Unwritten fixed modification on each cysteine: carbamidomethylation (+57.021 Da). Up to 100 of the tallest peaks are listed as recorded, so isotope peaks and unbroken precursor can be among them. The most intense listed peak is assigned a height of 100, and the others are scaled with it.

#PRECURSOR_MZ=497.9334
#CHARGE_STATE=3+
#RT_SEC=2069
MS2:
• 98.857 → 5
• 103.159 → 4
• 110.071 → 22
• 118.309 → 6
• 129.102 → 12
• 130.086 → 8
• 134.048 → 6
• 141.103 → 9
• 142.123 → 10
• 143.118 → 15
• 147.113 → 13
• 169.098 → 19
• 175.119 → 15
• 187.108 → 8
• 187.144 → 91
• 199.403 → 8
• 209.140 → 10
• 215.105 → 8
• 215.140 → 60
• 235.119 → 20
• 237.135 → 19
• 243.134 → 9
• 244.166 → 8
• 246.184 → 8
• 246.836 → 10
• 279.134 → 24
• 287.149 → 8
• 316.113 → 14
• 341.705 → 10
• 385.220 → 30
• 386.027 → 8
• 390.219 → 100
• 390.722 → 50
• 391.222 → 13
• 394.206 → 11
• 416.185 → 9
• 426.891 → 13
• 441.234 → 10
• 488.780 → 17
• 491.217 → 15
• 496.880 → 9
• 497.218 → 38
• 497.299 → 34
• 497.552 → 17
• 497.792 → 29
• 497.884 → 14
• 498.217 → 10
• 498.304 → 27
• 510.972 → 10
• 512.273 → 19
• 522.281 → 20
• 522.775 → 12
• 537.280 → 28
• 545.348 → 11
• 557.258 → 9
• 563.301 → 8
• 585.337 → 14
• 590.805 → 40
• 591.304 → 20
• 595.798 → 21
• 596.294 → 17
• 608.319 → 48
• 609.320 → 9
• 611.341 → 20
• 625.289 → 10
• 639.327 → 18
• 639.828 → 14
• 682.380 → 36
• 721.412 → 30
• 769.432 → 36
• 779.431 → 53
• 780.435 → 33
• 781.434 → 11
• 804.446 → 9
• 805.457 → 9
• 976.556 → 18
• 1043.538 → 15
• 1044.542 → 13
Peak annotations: 175.119 [y1]; 537.280 [y4]; 608.319 [y5]; 721.412 [y6]; 1043.538 [y10]; 522.281 [y10^2]; 590.805 [y11^2]; 394.206 [y11^3]; 639.327 [y12^2]; 215.140 [b2]; 187.144 [a2]; 557.258 [int PHGAGH]; 110.071 [imm(H)]; 591.304 [y11^2 iso1]; 609.320 [y5 iso1]; 639.828 [y12^2 iso1]; 1044.542 [y10 iso1]
Putative IDs:
* TLPHGAGHLAFSQR (0.99)
Modifications: none; Molecular formula: C66H102N22O18; Calculated mass: 1490.7742 Da; Intensity explained: 30%; Backbone bonds with an ion: 7 of 13; From protein: WD repeat-containing protein 46 (WDR46, O15213); Location: 399-412; Protein's organism: Homo sapiens; Observed mass: 1490.778 Da; Residues the ladder does not order: T1-L2, G5-H8, F11-Q13

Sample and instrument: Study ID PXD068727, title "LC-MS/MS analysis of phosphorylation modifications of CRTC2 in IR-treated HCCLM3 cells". Species of origin: Homo sapiens. Sample conditions: strain: HCCLM3; material: cells; treatment: ionizing irradiation; extract: CRTC2 pull-down, tryptic digest. Proteolysis was carried out with trypsin. Spectra were acquired by HCD fragmentation; the instrument was Orbitrap Eclipse.